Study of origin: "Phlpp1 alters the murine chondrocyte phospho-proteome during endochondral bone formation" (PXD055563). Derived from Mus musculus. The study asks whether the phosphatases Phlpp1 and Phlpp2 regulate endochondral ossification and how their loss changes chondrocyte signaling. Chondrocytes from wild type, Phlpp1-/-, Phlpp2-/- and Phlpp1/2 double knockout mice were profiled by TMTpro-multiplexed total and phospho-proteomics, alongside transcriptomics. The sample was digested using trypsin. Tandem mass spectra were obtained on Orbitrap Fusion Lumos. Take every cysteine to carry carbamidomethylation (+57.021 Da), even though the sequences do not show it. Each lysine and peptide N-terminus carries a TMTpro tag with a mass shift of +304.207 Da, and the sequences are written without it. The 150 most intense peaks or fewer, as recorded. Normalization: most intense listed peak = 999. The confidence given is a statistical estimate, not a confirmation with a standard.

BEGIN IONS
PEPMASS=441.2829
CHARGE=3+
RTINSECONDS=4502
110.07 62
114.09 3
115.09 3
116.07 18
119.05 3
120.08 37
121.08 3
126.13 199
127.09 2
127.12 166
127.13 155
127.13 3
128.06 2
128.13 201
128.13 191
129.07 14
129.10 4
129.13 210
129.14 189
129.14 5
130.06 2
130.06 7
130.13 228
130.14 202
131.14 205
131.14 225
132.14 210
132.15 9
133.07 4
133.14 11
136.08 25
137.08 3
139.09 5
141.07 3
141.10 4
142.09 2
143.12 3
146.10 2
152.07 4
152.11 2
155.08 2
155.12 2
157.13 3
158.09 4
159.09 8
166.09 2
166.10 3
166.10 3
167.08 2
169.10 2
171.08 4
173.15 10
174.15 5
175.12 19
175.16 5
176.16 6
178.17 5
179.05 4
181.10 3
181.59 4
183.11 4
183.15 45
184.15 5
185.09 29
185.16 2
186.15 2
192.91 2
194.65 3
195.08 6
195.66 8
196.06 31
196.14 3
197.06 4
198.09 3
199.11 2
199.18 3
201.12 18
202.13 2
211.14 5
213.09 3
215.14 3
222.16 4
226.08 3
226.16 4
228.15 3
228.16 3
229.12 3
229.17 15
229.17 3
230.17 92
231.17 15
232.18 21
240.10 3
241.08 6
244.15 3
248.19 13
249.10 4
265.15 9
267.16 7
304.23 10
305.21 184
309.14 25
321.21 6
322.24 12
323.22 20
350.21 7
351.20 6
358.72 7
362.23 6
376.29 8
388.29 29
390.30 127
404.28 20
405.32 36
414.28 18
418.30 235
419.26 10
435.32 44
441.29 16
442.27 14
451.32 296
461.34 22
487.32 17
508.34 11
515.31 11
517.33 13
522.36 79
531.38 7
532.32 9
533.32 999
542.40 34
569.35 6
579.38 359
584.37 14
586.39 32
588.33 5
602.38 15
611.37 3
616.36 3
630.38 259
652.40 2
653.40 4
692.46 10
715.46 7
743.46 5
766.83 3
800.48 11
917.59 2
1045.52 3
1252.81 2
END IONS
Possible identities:
- LDPIGAK	high
PTMs: only the fixed ones; Molecular formula: C48[13C]14H106N10[15N]4O16; From protein: GrpE protein homolog 1, mitochondrial (Grpel1, Q99LP6); Protein positions: 163-169; Organism: Mus musculus
Explained peaks: 451.32 (y1+); 226.16 (y1++); 522.36 (y2+); 579.38 (y3+); 692.46 (y4+); 418.30 (b1+); 533.32 (b2+); 630.38 (b3+); 743.46 (b4+); 800.48 (b5+); 515.31 (b2-H2O+); 390.30 (a1+); 602.38 (a3+); 715.46 (a4+); 441.29 (precursor+++); 129.07 (int. GA); 183.15 (int. PI-CO); 185.09 (int. DP-CO); 211.14 (int. PI); 213.09 (int. DP); 305.21 (cleaved tag); 126.13 (tag reporter); 127.12 (tag reporter); 127.13 (tag reporter); 127.13 (tag reporter); 128.13 (tag reporter); 128.13 (tag reporter); 129.13 (tag reporter); 129.14 (tag reporter); 129.14 (tag reporter); 130.13 (tag reporter); 130.14 (tag reporter); 131.14 (tag reporter); 131.14 (tag reporter); 132.14 (tag reporter); 132.15 (tag reporter); 133.14 (tag reporter); 184.15 (int. PI-CO isotope)